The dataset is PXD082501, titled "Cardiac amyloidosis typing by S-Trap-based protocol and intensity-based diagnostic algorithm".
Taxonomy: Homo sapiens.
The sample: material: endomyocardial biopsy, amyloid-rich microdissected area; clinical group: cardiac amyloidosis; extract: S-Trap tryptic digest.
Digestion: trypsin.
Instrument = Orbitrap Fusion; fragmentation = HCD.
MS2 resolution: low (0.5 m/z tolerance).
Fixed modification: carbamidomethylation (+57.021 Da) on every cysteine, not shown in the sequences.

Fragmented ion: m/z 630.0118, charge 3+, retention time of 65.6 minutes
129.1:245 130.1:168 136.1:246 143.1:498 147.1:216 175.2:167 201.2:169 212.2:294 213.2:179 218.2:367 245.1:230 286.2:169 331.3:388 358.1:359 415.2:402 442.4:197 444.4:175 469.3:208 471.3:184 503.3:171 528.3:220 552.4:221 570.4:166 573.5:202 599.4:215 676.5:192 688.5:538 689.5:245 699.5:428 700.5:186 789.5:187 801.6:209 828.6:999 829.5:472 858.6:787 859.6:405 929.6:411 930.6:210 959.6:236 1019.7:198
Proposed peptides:
#1 VK[Methyl]NLTEEMAGLDEIIAK - 0.85
#2 other - 0.15
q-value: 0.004
Residues whose order the peaks leave open: V1-L4
Interpreted peaks:
129.1 y1-H2O
147.1 y1
201.2 y2-NH3
218.2 y2
331.3 y3
415.2 b7++
444.4 y4
469.3 b4
471.3 b8-H2O++
552.4 b5-H2O
570.4 b5
573.5 y5
688.5 y6
689.5 y6 13C
699.5 b6
700.5 b6 13C
801.6 y7
828.6 b7
829.5 b7 13C
858.6 y8
859.6 y8 13C
929.6 y9
930.6 y9 13C
959.6 b8